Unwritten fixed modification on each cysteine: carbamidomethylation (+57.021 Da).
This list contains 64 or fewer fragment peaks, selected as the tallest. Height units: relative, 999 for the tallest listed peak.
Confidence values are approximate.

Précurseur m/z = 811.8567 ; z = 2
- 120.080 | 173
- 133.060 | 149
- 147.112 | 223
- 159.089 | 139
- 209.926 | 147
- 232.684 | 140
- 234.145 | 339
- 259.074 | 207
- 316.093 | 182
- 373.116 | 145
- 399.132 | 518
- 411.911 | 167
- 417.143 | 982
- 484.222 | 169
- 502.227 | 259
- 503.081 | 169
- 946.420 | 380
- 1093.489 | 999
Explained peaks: 147.112 = y(1)+ +K, 234.145 = y(2)+ +S, 946.420 = y(8)+, 1093.489 = y(9)+ +F, 259.074 = b(2)+ +[Gln->pyro-Glu]-QM[Oxidation], 417.143 = b(4)+ +TG, 399.132 = b(4)-H2O+, 120.080 = imm F
Candidate sequences: {"[Gln->pyro-Glu]-QM[Oxidation]TGIFTADFYDSK": "90%"}
Precursor mass error: +1.1 ppm; Bond coverage: 6 of 13; Protein: Oxidoreductase (SAMN05444388_102333, A0A1M5J1H7); Residues: 240-253; Observed mass: 1621.699 Da

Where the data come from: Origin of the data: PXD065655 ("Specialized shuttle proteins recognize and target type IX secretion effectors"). Sample species: Flavobacterium johnsoniae. Sample conditions: strain: CJ1827 (streptomycin-resistant derivative of ATCC 17061); material: cell lysate; medium: Casitone Yeast Extract (CYE); extract: anti-GFP co-immunoprecipitation after DSSO cross-linking. Cleavage enzyme: trypsin. Acquisition instrument: Q Exactive Plus. Multiply charged fragments may be listed at their singly charged m/z, since the data were charge-deconvoluted.